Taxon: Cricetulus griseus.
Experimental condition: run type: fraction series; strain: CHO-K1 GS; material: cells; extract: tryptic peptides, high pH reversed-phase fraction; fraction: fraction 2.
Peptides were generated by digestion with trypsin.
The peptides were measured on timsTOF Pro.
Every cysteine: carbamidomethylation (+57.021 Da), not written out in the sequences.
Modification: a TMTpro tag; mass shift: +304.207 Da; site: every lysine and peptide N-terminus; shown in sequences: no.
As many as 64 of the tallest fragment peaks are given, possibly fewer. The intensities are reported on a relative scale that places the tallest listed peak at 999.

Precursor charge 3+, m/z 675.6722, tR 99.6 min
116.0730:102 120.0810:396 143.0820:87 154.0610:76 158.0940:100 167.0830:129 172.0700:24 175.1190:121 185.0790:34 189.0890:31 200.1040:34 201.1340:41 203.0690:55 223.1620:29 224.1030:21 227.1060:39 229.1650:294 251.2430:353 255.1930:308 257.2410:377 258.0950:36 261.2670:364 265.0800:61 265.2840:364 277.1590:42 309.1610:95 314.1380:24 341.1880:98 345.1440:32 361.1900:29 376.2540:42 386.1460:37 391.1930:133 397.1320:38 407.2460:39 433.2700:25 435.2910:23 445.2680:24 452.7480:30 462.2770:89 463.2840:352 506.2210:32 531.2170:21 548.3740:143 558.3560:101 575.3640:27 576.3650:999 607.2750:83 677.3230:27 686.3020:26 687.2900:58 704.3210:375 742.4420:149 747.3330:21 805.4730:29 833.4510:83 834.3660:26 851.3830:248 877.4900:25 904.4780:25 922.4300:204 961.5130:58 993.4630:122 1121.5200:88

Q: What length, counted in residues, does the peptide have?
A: 17 amino acid residues.

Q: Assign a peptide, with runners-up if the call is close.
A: ASLPCAGAAAFPTDSER (very strong)

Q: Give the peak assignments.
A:
b_3 576.3650
immonium F 120.0810
y_6 704.3210
b_2 463.2840
y_7 851.3830
y_8 922.4300
a_3 548.3740
y_3 391.1930
y_9 993.4630
y_1 175.1190
b_3-H2O 558.3560
y_1-NH3 158.0940
y_11 1121.5200
AA internal 143.0820
b_5 833.4510
y_5 607.2750
b_7 961.5130
y_6-NH3 687.2900
b_1 376.2540
PCAG internal 386.1460
AGA internal 200.1040
y_4 506.2210
AAAF internal 361.1900
y_6-H2O 686.3020
y_7-NH3 834.3660
b_6 904.4780
b_2-H2O 445.2680
a_2 435.2910

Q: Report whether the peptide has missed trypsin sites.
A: No missed sites.